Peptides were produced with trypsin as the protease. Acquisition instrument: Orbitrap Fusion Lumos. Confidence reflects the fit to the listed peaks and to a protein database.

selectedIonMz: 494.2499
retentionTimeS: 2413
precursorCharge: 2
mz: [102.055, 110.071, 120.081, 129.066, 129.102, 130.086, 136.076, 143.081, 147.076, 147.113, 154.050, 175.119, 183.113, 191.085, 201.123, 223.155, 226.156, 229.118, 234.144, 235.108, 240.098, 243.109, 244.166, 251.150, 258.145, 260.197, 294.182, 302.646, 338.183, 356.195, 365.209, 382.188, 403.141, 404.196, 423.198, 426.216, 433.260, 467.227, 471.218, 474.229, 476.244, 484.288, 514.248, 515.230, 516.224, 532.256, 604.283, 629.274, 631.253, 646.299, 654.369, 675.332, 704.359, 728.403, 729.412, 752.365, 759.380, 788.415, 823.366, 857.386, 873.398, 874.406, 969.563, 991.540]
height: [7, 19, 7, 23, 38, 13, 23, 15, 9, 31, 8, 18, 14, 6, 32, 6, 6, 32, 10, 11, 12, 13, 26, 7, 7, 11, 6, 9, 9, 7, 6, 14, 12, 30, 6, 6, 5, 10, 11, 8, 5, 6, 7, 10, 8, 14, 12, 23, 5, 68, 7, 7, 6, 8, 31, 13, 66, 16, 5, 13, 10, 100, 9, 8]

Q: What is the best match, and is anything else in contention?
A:
  IDINQC[+57.0215]PK: very strong

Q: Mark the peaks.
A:
  129.102 y1-H2O
  130.086 y1-NH3
  147.113 y1
  201.123 a2
  226.156 y2-H2O
  229.118 b2
  243.109 NQ internal
  244.166 y2
  356.195 INQ internal
  403.141 NQC[+57.0215] internal
  404.196 y3
  471.218 DINQ internal
  514.248 y4-H2O
  515.230 y4-NH3
  516.224 INQC[+57.0215] internal
  532.256 y4
  629.274 y5-NH3
  646.299 y5
  759.380 y6
  857.386 y7-NH3
  874.406 y7